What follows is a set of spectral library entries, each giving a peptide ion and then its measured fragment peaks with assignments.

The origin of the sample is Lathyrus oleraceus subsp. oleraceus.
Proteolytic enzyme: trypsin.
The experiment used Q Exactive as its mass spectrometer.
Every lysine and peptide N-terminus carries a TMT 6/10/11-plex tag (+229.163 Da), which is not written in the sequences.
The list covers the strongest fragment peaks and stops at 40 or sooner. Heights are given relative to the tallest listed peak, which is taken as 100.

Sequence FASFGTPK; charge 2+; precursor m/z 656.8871
ion at 1158.64, 11
ion at 1157.66, 7
ion at 1142.58, 4
ion at 1050.68, 4
ion at 865.50, 6 "y6"
ion at 840.45, 7 "b6"
ion at 812.45, 11 "a6"
ion at 796.42, 5
ion at 778.46, 4 "y5"
ion at 739.40, 18 "b5"
ion at 682.38, 9 "b4"
ion at 654.38, 7 "a4"
ion at 634.88, 4
ion at 631.39, 11 "y4"
ion at 613.39, 4 "y4-H2O"
ion at 535.31, 24 "b3"
ion at 517.30, 6 "b3-H2O"
ion at 507.31, 5 "a3"
ion at 473.33, 66 "y2"
ion at 448.28, 18 "b2"
ion at 442.32, 4
ion at 420.28, 8 "a2"
ion at 377.24, 27 "b1"
ion at 376.28, 11 "y1"
ion at 349.24, 16 "a1"
ion at 319.21, 4
ion at 317.20, 4
ion at 259.26, 73
ion at 257.26, 92
ion at 255.26, 92
ion at 253.25, 100
ion at 248.18, 5
ion at 230.17, 96 "whole tag"
ion at 188.16, 5
ion at 186.15, 4
ion at 176.16, 4
ion at 175.12, 4
ion at 173.15, 4
ion at 120.08, 6 "imm(F)"
ion at 110.07, 5
Confidence in the match: 99%